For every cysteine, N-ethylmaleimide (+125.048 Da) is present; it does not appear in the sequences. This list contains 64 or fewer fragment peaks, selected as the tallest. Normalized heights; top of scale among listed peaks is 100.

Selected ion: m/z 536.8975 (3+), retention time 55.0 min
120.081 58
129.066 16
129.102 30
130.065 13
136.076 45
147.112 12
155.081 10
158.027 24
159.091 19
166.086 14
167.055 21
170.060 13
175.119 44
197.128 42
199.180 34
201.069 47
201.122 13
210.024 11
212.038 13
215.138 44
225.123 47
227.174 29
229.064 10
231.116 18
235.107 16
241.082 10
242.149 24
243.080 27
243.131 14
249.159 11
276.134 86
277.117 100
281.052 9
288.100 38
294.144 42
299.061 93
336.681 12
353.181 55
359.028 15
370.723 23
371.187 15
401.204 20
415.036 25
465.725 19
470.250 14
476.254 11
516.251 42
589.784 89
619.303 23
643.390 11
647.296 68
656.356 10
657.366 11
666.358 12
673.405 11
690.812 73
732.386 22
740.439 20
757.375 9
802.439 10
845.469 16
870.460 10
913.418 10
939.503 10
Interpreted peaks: y1 +R at 175.12; y4^2 +ICR at 336.68; y5^2 +E at 401.20; y6^2 +E at 465.73; y7^2 +T at 516.25; y8^2 +F at 589.78; y9^2 +D at 647.30; y10^2 +S at 690.81; y6-NH3 at 913.42; a1 at 201.07; a2 at 288.10; imm. F at 120.08
Candidate: CSDFTEEICRR - 0.99
Monoisotopic mass: 1607.6708 Da
Error: -0.1 ppm
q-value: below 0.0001
Taxon: Rattus norvegicus
Order taken from the database: I8-R10

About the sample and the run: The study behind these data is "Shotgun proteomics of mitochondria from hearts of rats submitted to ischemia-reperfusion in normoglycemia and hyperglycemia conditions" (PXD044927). Taxon: Rattus norvegicus. Experimental condition: material: cardiac mitochondria; treatment: ex vivo ischemia-reperfusion; medium: hyperglycemic Krebs-Henseleit buffer. The peptides come from proteins digested with trypsin. Mass spectrometer: Q Exactive HF.